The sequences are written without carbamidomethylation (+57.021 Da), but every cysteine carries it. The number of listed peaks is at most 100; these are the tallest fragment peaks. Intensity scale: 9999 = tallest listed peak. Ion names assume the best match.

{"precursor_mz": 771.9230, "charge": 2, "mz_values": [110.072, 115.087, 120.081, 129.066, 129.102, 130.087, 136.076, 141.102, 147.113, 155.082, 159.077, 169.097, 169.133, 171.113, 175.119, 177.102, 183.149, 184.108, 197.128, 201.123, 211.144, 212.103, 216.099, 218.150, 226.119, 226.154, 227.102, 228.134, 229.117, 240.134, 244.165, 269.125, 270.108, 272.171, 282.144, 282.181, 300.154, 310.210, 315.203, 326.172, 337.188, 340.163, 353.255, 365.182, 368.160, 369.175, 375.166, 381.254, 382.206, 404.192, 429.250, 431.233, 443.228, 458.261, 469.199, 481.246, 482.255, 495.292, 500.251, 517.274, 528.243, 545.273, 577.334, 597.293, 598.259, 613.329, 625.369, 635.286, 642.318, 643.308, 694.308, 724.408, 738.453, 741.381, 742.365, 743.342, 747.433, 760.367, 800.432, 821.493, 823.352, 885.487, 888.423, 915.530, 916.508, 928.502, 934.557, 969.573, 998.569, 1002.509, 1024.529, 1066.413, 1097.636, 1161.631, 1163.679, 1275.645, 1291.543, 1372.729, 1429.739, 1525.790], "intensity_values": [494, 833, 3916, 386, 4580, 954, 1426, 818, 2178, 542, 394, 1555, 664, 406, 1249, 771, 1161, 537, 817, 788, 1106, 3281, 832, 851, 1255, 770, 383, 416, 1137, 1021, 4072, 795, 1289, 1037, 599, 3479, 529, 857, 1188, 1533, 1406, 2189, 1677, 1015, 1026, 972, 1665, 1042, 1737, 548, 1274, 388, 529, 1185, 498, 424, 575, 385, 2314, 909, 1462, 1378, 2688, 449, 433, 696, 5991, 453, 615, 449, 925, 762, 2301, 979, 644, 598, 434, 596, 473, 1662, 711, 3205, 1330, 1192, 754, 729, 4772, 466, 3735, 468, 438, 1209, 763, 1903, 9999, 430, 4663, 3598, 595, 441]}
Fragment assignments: y1-H2O 129.102, y1-NH3 130.087, imm. Y 136.076, y1 147.113, b2 171.113, y2-H2O 226.154, y2 244.165, internal-GPN 269.125, internal-LPV 310.210, y3 315.203, b4-NH3 365.182, internal-PNY 375.166, b4 382.206, y4 429.250, a5 517.274, b5-NH3 528.243, b5 545.273, y6 625.369, internal-PNYLM(ox) 635.286, y7 738.453, y8-CH4SO 821.493, y8 885.487, y9 998.569, y10-CH4SO 1097.636, y10 1161.631, y12 1372.729, y13 1429.739
Candidate: LGPNYLM(ox)LPVNAPK (firm)
Chemical formula: C71H115N17O19S
Error: +2.5 ppm
Bonds covered: 11 of 13
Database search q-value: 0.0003
Measured neutral mass: 1541.831 Da

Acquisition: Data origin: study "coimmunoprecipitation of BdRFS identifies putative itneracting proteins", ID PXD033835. The sample was obtained from Brachypodium distachyon. Sample conditions: material: leaf; health: healthy; extract: co-immunoprecipitation eluate, in-gel trypsin digest. The proteins had been digested by trypsin. Measurements were performed with Q Exactive HF as the instrument. Processing: isotope clusters collapsed and converted to charge 1; other peaks left as measured.